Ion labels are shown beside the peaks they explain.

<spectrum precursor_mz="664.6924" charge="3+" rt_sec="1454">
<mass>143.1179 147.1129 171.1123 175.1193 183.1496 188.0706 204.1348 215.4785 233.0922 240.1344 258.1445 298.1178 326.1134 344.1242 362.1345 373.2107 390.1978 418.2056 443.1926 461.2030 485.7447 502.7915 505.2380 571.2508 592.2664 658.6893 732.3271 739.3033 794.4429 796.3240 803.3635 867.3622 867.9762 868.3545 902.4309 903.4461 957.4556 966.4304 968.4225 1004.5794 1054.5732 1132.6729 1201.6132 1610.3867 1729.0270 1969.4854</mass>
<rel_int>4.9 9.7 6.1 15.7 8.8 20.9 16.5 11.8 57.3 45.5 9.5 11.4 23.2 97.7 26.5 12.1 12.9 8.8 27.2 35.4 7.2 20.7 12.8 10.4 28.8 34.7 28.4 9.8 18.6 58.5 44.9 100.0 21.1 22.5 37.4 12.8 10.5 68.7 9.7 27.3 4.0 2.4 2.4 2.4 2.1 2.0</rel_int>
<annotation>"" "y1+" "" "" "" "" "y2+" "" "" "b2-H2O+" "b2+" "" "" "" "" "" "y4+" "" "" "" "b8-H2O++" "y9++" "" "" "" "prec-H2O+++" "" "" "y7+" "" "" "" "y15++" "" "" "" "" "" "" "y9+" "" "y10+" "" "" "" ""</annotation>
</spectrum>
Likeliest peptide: EKTEDKEKPLIYKGEGK
Assignment confidence: 90%
Close rivals: none
Modified residues: none
Calculated monoisotopic mass: 1991.0575 Da
Matched intensity: 21%
Bond coverage: 7 of 16
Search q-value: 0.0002
Protein: Transcriptional regulator ATRX (Atrx, Q61687)
Protein positions: 2043-2059
Organism: Mus musculus
Order not shown by the fragments: E1-K2, T3-E7, P9-L10, I11-K13, G14-E15

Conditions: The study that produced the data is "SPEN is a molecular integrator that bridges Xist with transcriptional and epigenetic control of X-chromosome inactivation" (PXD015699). The sample originates from Mus musculus. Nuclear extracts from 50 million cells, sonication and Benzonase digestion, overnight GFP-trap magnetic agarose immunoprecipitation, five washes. Sample conditions: material: nuclear extract; extract: GFP-trap immunoprecipitate. Digestion protease: trypsin. Fragmentation by HCD; spectra measured on Q Exactive HF-X.